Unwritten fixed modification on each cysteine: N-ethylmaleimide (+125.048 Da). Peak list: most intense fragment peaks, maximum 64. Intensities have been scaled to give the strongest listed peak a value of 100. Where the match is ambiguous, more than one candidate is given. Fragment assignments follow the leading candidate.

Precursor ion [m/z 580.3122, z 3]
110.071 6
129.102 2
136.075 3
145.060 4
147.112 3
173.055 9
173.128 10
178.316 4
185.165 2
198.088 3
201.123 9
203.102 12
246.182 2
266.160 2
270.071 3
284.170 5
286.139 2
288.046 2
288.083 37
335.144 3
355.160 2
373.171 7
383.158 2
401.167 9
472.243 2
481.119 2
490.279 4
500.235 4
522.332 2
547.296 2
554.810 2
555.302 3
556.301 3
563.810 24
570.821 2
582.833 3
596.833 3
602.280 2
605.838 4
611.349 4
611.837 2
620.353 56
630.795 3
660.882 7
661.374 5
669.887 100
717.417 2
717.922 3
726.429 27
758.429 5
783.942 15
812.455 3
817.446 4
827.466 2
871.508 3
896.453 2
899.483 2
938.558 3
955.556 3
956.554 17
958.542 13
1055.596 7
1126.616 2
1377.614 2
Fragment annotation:
669.887 → y11++
620.353 → y10++
288.083 → b3+
726.429 → y12++
563.810 → y9++
783.942 → y13++
173.128 → int SL-CO
173.055 → b2+
201.123 → int SL
401.167 → b4+
373.171 → a4+
660.882 → y11-H2O++
110.071 → immonium H
661.374 → y11-NH3++
284.170 → y2+
490.279 → y8++
611.349 → y10-H2O++
500.235 → b5+
145.060 → a2+
147.112 → y1+
812.455 → y14++
270.071 → b3-H2O+
555.302 → y9-NH3++
717.922 → y12-NH3++
554.810 → y9-H2O++
717.417 → y12-H2O++
266.160 → y2-H2O+
1126.616 → y9+
383.158 → b4-H2O+
611.837 → y10-NH3++
129.102 → y1-H2O+
472.243 → a5+
286.139 → int GDI
What it could be:
- DGDIVLFNRQPSLHK	0.99
PTMs: none
Formula: C77H123N23O23
Precursor mass error: -0.8 ppm
Bond coverage: 9 of 14
Measured neutral mass: 1737.915 Da
Order not fixed by the main ion series: N8-L13

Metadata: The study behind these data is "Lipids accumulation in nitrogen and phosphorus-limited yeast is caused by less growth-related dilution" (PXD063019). Species listed for the study: Yarrowia lipolytica and Rhodotorula toruloides. Experimental condition: strain: IFO0880; material: cells; method: label-free data-dependent acquisition, Orbitrap Fusion Lumos. Digestion of the proteins employed trypsin. Fragmentation | HCD.